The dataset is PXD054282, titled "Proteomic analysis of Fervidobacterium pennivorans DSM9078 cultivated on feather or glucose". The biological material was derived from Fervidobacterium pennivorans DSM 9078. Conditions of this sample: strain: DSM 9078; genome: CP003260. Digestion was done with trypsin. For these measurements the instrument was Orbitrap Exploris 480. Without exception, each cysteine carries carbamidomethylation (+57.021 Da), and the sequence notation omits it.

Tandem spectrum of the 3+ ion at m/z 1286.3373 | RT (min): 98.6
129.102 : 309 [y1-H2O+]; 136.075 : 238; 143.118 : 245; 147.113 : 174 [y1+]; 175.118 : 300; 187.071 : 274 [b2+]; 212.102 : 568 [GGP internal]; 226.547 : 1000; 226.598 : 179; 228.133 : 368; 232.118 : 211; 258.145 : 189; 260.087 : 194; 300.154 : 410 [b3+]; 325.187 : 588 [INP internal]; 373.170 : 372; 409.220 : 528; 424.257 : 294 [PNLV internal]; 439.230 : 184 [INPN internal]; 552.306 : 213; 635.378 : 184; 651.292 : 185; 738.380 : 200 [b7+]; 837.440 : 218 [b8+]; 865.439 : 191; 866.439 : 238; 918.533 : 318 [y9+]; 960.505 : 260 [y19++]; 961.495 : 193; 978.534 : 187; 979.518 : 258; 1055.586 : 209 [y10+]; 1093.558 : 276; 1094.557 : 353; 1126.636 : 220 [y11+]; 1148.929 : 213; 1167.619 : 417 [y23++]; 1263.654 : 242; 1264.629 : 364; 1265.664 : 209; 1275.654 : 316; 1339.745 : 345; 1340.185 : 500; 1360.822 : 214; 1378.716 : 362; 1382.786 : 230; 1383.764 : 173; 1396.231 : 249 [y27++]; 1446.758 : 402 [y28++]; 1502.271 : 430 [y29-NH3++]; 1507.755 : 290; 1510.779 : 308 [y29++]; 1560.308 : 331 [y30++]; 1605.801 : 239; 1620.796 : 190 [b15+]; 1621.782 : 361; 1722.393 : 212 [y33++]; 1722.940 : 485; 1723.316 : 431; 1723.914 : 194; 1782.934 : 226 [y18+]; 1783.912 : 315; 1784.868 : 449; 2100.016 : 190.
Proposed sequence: DAINPNLVQTIENTPAFVHGGPFANIAHGTNTLIATK (very likely, 90%)
Modifications: none
Calculated mass: 3855.9908 Da
Mass error: -0.2 ppm
Share of listed intensity explained: 36%
Bonds covered: 15 of 36
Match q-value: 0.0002
Species: Fervidobacterium pennivorans